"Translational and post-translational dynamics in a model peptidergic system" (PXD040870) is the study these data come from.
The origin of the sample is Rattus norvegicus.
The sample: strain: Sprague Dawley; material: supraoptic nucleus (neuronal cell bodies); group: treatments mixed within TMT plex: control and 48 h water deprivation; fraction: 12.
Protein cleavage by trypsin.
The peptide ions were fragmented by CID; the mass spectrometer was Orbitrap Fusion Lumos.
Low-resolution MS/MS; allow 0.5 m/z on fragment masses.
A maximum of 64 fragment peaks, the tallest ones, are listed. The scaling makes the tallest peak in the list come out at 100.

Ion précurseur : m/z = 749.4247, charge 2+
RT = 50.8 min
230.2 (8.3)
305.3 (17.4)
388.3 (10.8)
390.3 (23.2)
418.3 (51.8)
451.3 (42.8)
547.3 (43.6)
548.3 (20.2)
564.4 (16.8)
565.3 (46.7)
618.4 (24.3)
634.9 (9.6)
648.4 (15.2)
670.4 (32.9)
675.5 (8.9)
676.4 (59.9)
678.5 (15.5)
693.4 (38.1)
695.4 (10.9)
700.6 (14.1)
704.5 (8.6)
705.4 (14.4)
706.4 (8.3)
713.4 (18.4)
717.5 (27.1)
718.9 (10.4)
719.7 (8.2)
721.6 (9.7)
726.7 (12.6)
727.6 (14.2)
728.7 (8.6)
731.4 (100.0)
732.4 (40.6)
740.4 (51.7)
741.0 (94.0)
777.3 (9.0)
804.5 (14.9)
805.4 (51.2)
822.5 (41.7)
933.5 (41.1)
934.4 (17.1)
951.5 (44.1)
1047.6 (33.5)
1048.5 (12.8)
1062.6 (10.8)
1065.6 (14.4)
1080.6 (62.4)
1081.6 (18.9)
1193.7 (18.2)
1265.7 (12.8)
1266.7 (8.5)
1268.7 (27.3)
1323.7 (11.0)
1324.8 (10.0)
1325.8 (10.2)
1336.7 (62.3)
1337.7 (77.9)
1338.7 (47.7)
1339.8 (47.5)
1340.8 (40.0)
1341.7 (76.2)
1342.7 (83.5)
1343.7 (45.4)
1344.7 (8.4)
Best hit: (+304.21)-IEEEQNK(+304.21)
Est. probability: 99%
Modifications: a TMTpro tag on the N-terminus and a TMTpro tag on K7 | Chemical formula: C52[13C]14H110N12[15N]4O22 | Calculated mass: 1496.8332 Da | Explained intensity: 38% | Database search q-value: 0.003 | From protein: Zinc finger CCHC-type and RNA-binding motif-containing protein 1 (Zcrb1, Q499V6) | Species: Rattus norvegicus | Residues the ladder does not order: none
Labelled peaks:
y6: 1080.6
b3: 676.4
b1: 418.3
precursor-H2O(2+): 740.4
b4: 805.4
y2: 565.3
y5: 951.5
b2: 547.3
y1: 451.3
y4: 822.5
b5: 933.5
y3: 693.4
b6: 1047.6
a1: 390.3
y6+i: 1081.6
a3: 648.4
y4-H2O: 804.5
b6+i: 1048.5
y6-H2O: 1062.6
y3-H2O: 675.5